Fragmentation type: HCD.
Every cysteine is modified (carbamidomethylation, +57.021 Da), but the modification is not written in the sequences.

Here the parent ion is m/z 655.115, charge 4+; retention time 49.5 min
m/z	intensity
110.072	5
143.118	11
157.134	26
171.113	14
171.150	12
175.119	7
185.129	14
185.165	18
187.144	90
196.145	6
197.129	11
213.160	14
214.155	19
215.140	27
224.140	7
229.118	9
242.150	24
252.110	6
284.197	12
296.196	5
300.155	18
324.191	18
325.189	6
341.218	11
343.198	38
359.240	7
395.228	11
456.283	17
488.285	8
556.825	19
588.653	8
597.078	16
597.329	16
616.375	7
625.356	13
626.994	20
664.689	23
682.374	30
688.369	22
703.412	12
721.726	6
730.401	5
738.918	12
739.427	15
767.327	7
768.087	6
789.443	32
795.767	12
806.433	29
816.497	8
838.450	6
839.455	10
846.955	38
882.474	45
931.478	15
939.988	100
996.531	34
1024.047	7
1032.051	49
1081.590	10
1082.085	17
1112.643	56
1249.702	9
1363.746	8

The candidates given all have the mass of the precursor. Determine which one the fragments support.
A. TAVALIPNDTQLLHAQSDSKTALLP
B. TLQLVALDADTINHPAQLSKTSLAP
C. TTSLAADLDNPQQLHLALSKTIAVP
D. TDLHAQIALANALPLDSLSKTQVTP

It is B, TLQLVALDADTINHPAQLSKTSLAP. Counting the matched b and y ions gives 5 for A, 24 for B, 2 for C and 2 for D.

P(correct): 0.99
Matched peaks: 939.988 (y18++); 187.144 (a2+); 1112.643 (y11+); 1032.051 (y20++); 882.474 (y17++); 846.955 (y16++); 343.198 (b3+); 996.531 (y19++); 789.443 (y15++); 682.374 (y13++); 215.140 (b2+); 157.134 (int(AL-CO)); 242.150 (int(LQ)); 664.689 (y19+++); 688.369 (y20+++); 626.994 (y18+++); 556.825 (y11++); 214.155 (int(LQ-CO)); 300.155 (int(ALD)); 185.165 (int(LV-CO)); 456.283 (b4+); 1082.085 (y21++ isotope); 739.427 (y14++ isotope); 931.478 (y18-NH3++); 171.113 (int(VA)); 185.129 (int(AL)); 213.160 (int(LV)); 625.356 (y12++); 738.918 (y14++); 703.412 (y7+); 284.197 (int(LVA)); 341.218 (int(QLV)); 143.118 (int(VA-CO)); 197.129 (b2-H2O+); 1081.590 (y21++); 229.118 (int(LD)); 1249.702 (y12+); 588.653 (y17+++); 1363.746 (y13+); 816.497 (y8+); 616.375 (y6+); 252.110 (int(NH)); 838.450 (y16-NH3++); 325.189 (b3-H2O+); 110.072 (imm H); 730.401 (y14-NH3++)